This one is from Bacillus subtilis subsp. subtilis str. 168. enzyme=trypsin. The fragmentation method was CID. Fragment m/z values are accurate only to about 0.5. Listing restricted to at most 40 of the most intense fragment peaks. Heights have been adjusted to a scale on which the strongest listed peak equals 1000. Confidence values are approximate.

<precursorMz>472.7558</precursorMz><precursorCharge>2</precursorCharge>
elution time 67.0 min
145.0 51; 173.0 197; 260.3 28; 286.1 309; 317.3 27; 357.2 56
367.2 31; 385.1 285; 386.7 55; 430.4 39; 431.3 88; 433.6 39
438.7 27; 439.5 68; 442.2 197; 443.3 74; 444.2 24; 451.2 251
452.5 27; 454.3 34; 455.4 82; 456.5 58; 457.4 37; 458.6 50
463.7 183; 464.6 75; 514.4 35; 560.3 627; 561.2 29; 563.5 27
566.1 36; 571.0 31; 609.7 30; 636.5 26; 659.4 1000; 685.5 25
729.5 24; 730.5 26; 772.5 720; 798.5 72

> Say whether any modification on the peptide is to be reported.
Yes, the peptide is modified: carbamylation on the N-terminus.

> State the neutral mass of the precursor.
943.497 Da = 2 × (m/z − 1.00728).

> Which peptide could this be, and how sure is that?
(carb)-EIVENGLK
Reliability: 90%

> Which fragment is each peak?
145.0 -> a1, 173.0 -> b1, 260.3 -> y2, 286.1 -> b2, 317.3 -> y3, 357.2 -> a3, 367.2 -> b3-H2O, 385.1 -> b3, 386.7 -> y7++, 431.3 -> y4, 463.7 -> prec-H2O++, 514.4 -> b4, 560.3 -> y5, 561.2 -> y5 isotope, 659.4 -> y6, 772.5 -> y7, 798.5 -> b7